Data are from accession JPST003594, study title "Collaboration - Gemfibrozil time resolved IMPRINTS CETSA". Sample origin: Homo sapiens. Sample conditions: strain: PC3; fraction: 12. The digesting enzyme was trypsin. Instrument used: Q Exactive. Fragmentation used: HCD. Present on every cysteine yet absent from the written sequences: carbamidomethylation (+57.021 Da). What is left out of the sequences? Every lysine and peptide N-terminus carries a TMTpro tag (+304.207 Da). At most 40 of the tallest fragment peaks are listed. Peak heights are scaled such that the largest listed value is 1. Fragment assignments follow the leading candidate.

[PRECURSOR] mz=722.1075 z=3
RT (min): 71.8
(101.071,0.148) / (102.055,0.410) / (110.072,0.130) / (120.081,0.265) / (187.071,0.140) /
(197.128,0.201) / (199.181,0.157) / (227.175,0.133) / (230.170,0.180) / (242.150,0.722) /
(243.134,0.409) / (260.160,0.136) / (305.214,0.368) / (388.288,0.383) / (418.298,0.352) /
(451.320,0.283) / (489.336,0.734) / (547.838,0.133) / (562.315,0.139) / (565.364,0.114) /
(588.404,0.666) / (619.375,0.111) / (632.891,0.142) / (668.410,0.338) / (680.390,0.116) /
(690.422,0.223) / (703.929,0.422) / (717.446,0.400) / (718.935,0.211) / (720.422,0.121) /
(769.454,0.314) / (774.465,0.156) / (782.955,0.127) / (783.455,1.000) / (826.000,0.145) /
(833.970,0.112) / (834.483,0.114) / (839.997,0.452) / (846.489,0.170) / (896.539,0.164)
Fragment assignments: 260.160 y_2 +QL | 418.298 b_1 +L | 489.336 b_2 +A | 588.404 b_3 +V | 717.446 b_4 +E | 846.489 b_5 +E | 690.422 b_7(2+) +TK | 718.935 b_8(2+) +G | 783.455 b_9(2+) +E | 839.997 b_10(2+) +L | 896.539 b_11(2+) +L | 242.150 y_2-18 | 243.134 y_2-17 | 187.071 internal-GE | 199.181 internal-LL-28 | 227.175 internal-LL | 619.375 internal-KGE | 720.422 internal-ETKG | 101.071 imm(Q) | 102.055 imm(E) | 305.214 whole tag
Candidate: LAVEETKGELLLQL
Match confidence: 0.99
Molecular formula: C86[13C]14H172N18[15N]4O29
Monoisotopic mass: 2163.3012 Da
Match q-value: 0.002
Precursor neutral mass: 2163.301 Da
Termini: one end was not made by the enzyme
Stretches of unproven order: T6-K7, Q13-L14